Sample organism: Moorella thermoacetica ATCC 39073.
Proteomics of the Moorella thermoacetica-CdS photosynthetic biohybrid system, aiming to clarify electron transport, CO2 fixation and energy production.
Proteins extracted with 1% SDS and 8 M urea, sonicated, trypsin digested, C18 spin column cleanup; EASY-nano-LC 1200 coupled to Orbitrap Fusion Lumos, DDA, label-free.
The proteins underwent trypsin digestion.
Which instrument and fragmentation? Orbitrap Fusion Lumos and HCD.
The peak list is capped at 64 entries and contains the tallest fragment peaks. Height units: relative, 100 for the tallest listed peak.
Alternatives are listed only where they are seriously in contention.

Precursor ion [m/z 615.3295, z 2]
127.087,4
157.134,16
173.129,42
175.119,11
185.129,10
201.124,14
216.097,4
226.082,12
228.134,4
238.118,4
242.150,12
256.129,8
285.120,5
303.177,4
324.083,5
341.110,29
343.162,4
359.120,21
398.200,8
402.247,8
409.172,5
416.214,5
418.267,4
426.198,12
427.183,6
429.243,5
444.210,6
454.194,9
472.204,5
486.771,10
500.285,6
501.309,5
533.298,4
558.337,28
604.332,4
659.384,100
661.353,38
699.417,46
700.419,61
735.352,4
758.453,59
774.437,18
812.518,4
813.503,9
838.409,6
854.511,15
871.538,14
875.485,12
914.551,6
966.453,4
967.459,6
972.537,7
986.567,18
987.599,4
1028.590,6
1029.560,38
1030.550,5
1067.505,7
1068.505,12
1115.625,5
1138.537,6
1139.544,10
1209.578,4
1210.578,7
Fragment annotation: 175.119 = y1; 303.177 = y2; 402.247 = y3; 558.337 = y5; 659.384 = y6; 758.453 = y7; 871.538 = y8; 986.567 = y9; 359.120 = b3; 472.204 = b4; 854.511 = y8-NH3; 226.082 = b2-H2O; 341.110 = b3-H2O; 454.194 = b4-H2O; 216.097 = a2; 444.210 = a4; 343.162 = internal NDL
Possible sequences:
#1 ENDLVTGVVQR, probability 99%
Calculated monoisotopic mass: 1228.6412 Da
Precursor error: +2.7 ppm
Residues whose order the peaks leave open: E1-N2, G7-V8
Another precursor seems to contribute: TVGPTLGADSLAK (2+), giving 201.124 = b2; 418.267 = y4; 533.298 = y5; 604.332 = y6; 661.353 = y7; 774.437 = y8; 875.485 = y9; 972.537 = y10; 1029.560 = y11